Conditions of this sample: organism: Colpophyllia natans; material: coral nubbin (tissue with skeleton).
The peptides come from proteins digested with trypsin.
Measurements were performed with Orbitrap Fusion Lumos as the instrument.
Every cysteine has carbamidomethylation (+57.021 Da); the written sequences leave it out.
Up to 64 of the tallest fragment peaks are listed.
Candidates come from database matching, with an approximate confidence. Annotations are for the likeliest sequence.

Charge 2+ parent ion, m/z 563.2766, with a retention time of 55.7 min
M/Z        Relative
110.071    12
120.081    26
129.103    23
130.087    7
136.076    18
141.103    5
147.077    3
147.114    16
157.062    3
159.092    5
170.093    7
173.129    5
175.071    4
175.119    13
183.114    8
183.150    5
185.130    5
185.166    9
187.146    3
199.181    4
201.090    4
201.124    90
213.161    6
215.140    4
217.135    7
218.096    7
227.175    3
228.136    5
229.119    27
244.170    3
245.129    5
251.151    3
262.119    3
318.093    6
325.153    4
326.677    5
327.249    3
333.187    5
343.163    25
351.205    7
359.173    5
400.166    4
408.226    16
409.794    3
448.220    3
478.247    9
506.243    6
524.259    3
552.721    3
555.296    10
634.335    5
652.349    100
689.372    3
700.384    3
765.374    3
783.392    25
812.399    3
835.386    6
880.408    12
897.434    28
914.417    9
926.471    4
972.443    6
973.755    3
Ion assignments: 147.114 y1 +K, 351.205 y3 +GF, 408.226 y4 +G, 555.296 y5 +F, 652.349 y6 +P, 326.677 y6 2+, 783.392 y7 +M, 897.434 y8 +N, 229.119 b2 +DL, 343.163 b3 +N, 129.103 y1-H2O, 130.087 y1-NH3, 880.408 y8-NH3, 325.153 b3-H2O, 201.124 a2, 217.135 internal-PF-CO, 228.136 internal-LN, 245.129 internal-PF, 262.119 internal-FGG, 359.173 internal-PFGG, 506.243 internal-PFGGF, 120.081 Imm-F
Putative peptide: DLNMPFGGFK
Match probability: 99%
Other contenders: -
Formula: C52H76N12O14S
Calculated mass: 1124.5325 Da
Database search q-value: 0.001
Order taken from the database: D1-L2, G8-F9